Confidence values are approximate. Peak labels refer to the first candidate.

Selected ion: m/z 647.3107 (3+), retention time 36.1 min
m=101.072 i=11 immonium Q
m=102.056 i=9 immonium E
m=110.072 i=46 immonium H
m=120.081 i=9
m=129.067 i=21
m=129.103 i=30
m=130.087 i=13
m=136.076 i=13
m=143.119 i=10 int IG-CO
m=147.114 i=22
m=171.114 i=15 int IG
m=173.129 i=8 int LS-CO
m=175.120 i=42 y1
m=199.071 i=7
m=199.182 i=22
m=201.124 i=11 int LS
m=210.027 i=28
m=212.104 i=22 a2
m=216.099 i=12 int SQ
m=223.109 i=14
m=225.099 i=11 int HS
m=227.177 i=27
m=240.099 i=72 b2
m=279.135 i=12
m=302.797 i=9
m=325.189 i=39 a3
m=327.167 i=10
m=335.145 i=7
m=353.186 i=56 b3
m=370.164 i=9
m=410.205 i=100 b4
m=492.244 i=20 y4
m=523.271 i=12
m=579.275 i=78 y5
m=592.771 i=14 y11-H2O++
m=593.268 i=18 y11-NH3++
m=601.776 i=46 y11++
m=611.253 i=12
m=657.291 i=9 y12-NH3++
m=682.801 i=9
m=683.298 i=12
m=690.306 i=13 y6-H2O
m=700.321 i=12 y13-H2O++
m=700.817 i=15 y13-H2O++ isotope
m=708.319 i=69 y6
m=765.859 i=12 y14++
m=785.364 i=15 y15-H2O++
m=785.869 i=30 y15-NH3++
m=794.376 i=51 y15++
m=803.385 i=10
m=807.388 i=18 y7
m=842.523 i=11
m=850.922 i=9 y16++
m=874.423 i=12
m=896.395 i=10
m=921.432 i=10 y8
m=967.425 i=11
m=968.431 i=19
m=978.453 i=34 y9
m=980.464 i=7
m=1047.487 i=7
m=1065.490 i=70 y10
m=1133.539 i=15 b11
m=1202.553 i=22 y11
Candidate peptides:
1. (-17.03)-QQIGLSQHSGNVESSTER [firm, 99%]
Elemental formula: C78H126N26O32; Calculated mass: 1938.9031 Da; Explained intensity: 73%; Bonds covered: 12 of 17; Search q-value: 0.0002; Source protein: Roundabout guidance receptor 2 (Robo2, A0ABK0LCL0); Order taken from the database: Q1-Q2, L5-Q7, S15-E17

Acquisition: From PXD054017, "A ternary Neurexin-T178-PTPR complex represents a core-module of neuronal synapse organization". Species listed for the study: Mus musculus and Rattus norvegicus. Proteins were digested with trypsin. The spectra were recorded with HCD fragmentation.